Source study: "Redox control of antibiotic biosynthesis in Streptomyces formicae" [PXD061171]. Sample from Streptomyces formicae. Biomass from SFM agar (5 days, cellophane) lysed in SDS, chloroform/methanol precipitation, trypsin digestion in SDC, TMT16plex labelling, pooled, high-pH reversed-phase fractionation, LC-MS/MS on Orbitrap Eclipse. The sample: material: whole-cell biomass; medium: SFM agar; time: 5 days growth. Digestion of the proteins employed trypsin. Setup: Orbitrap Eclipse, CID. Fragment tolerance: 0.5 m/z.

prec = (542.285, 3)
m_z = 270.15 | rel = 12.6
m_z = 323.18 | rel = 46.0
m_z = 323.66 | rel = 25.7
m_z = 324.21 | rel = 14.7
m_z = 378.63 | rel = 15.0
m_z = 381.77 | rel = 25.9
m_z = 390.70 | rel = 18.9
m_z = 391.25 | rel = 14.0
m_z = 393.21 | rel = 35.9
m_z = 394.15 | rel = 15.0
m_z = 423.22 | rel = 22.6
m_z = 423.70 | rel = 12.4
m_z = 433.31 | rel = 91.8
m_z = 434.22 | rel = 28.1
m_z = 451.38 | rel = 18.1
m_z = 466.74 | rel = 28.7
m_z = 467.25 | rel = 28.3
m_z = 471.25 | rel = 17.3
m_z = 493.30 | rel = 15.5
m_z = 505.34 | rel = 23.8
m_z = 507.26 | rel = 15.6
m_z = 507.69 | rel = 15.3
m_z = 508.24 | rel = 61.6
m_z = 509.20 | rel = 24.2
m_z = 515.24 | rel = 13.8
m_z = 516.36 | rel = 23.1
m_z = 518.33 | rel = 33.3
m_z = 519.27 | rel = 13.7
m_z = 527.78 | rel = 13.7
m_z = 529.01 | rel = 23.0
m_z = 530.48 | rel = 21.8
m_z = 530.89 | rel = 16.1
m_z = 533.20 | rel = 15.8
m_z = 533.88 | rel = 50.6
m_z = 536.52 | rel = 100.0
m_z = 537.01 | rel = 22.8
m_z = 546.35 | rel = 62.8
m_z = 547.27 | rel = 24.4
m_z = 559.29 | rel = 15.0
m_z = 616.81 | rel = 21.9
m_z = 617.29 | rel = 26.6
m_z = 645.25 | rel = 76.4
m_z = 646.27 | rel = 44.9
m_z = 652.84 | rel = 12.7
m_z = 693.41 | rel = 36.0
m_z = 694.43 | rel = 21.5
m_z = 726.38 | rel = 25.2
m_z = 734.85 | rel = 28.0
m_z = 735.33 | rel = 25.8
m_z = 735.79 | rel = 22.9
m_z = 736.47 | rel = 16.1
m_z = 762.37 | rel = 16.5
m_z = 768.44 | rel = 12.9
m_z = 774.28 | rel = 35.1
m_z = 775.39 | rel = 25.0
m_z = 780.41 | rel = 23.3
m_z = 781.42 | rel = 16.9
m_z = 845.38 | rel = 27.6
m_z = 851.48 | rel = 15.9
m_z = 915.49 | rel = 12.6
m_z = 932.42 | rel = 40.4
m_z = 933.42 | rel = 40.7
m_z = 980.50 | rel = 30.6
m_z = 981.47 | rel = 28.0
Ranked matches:
1) (tmtpro)-QIFSAEHDAFR (0.99)
PTMs: a TMTpro tag on the N-terminus | Backbone bonds with an ion: 8 of 10 | Organism: Streptomyces formicae | Neutral mass: 1623.833 Da
Fragment ions:
393.21,y3
508.24,y4
645.25,y5
323.18,y5++
774.28,y6
845.38,y7
423.22,y7++
932.42,y8
466.74,y8++
433.31,b1
546.35,b2
693.41,b3
780.41,b4
851.48,b5
980.50,b6
559.29,b7++
617.29,b8++
518.33,a2
536.52,p-H2O+++
434.22,b1 13C
509.20,y4 13C
547.27,b2 13C